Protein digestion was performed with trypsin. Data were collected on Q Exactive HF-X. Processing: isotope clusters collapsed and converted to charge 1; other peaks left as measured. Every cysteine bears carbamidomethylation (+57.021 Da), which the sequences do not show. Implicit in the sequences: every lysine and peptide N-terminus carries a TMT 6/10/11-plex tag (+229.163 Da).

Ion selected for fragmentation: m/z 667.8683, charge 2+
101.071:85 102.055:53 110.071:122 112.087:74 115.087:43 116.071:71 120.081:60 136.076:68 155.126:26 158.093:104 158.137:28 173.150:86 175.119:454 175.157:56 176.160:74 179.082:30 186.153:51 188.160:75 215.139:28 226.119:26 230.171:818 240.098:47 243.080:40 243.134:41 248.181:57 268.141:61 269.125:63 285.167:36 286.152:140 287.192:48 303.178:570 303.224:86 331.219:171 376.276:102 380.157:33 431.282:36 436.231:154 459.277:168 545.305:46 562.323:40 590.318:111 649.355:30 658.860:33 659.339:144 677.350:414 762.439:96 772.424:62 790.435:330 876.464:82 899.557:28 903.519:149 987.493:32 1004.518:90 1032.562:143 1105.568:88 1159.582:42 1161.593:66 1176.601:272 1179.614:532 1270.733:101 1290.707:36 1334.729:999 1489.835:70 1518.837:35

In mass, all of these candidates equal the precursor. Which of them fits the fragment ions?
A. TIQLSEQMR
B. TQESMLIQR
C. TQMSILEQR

Best fit: C

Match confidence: high, 99%
Annotated peaks:
175.119 → y1
303.178 → y2
545.305 → y4
876.464 → y7
1004.518 → y8
331.219 → b1
459.277 → b2
590.318 → b3
677.350 → b4
790.435 → b5
903.519 → b6
1032.562 → b7
158.093 → y1-NH3
285.167 → y2-H2O
286.152 → y2-NH3
987.493 → y8-NH3
659.339 → b4-H2O
772.424 → b5-H2O
303.224 → a1
431.282 → a2
562.323 → a3
649.355 → a4
762.439 → a5
658.860 → p-H2O²⁺
1334.729 → p
215.139 → int. LE-CO
243.134 → int. LE
101.071 → immonium Q
102.055 → immonium E
112.087 → immonium R-NH3
230.171 → cleaved tag